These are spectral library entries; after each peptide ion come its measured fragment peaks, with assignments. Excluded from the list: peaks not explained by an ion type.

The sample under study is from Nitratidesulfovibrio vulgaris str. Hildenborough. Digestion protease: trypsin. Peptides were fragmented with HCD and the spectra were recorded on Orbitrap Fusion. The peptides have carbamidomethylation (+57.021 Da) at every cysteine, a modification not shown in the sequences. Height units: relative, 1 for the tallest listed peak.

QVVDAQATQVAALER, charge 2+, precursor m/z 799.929
BEGIN PEAKS
175.119 [0.21] y1,
200.140 [0.82] a2,
210.125 [0.16] b2-H2O,
228.135 [0.49] b2,
327.204 [0.15] b3,
424.220 [0.18] b4-H2O,
425.205 [0.14] b4-NH3,
559.323 [0.48] y5,
658.393 [0.14] y6,
786.450 [0.20] y7,
790.927 [0.58] p-H2O 2+,
887.498 [1.00] y8,
958.537 [0.94] y9,
1086.593 [0.72] y10,
1157.634 [0.54] y11,
1272.658 [0.72] y12,
1371.729 [0.81] y13
END PEAKS
ID confidence: 99%

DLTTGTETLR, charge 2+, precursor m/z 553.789
BEGIN PEAKS
175.108 [0.06] int. TT-CO,
175.120 [0.08] y1,
201.124 [1.00] a2,
203.104 [0.05] int. TT,
229.119 [0.27] b2,
312.158 [0.05] b3-H2O,
330.166 [0.05] b3,
413.205 [0.06] b4-H2O,
518.296 [0.14] y4,
619.345 [0.09] y5,
658.354 [0.05] y6-H2O,
676.365 [0.66] y6,
759.402 [0.07] y7-H2O,
777.414 [0.70] y7,
878.462 [0.75] y8
END PEAKS
ID confidence: 99%